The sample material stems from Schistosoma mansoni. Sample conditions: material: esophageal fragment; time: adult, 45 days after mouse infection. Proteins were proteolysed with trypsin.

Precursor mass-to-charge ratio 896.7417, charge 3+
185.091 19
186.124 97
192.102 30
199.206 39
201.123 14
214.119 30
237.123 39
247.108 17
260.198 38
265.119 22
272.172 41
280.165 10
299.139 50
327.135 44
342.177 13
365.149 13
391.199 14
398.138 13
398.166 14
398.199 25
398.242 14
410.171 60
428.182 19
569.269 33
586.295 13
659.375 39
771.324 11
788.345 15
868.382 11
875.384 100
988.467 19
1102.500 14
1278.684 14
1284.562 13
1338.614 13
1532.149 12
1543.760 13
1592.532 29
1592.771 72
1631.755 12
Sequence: NVQEEATEEDIRDKFC[Carbamidomethyl]EYGDIK [60%]
Annotation: 186.12 [a2], 214.12 [b2], 260.20 [y2], 342.18 [b3], 1543.76 [y12]